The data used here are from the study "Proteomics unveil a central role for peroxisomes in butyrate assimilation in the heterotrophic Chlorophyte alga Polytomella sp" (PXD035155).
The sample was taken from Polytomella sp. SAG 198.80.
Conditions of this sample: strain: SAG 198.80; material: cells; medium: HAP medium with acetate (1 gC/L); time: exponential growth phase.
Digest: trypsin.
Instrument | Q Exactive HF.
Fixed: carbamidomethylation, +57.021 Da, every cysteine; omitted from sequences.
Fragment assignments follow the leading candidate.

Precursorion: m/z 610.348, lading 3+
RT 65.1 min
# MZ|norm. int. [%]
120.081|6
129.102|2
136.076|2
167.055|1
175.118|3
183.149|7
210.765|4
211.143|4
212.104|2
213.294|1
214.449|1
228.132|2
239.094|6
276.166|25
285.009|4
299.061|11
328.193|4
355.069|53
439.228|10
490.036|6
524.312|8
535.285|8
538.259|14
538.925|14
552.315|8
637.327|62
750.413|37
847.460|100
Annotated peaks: 175.12 (y1 +R), 276.17 (y2 +T), 538.26 (y4 +FD), 637.33 (y5 +V), 750.41 (y6 +I), 847.46 (y7 +P), 211.14 (b2 +LP), 439.23 (b4 +NN), 552.32 (b5 +L), 535.29 (b5-NH3), 183.15 (a2), 212.10 (internal PN), 228.13 (internal NL), 120.08 (Imm-F)
Suggested sequence: LPNNLLFGLPIVFDTR
Certainty: 99%
Could also be: none found
PTMs: none; Elemental formula: C87H137N21O22; Monoisotopic mass: 1828.0247 Da; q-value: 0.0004; Protein: sulfate adenylyltransferase (PPAR00522_LOCUS21808, A0A7S0VKW8); Measured neutral mass: 1828.022 Da; Residues the ladder does not order: L1-P2, L6-L9, F13-D14